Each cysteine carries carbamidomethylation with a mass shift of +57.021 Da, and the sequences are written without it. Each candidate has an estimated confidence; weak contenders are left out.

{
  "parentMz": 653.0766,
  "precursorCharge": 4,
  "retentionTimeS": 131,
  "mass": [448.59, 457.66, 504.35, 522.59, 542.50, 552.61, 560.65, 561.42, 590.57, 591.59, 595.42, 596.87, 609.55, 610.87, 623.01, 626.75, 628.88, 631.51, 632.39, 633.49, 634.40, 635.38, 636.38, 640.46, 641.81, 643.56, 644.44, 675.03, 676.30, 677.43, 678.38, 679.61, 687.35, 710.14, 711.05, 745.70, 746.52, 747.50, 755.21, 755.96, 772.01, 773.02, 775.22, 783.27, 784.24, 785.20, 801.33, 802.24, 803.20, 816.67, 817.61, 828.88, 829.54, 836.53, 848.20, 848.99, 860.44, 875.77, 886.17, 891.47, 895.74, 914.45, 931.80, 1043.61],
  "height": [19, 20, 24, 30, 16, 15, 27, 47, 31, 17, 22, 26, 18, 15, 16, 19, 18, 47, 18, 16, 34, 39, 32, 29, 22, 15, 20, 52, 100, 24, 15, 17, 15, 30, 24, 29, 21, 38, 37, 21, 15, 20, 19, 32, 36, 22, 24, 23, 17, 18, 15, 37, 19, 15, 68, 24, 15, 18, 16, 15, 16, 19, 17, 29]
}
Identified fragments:
504.35	y4
561.42	y5 +G
676.30	y6 +N[+0.9840]
747.50	y7 +A
860.44	y8 +I
675.03	y12²⁺
784.24	y14²⁺ +FA
801.33	b8
914.45	b9 +I
1043.61	b10 +E
631.51	b12²⁺ +FA
745.70	b14²⁺ +EV
875.77	b16²⁺ +LM[+15.9949]
677.43	y6 isotope
Possible sequences: {"LDIATGETIEFAEVLM[+15.9949]IAN[+0.9840]GEEVK": "probable"}
Mods: oxidation on M16 and deamidation on N19
Elemental formula: C114H185N25O42S
Theoretical neutral mass: 2608.2830 Da
Bonds covered: 10 of 23
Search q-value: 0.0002

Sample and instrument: Proteolysis was carried out with trypsin. Instrument = LTQ Orbitrap Velos. The fragment scans are low resolution (about ±0.5 m/z).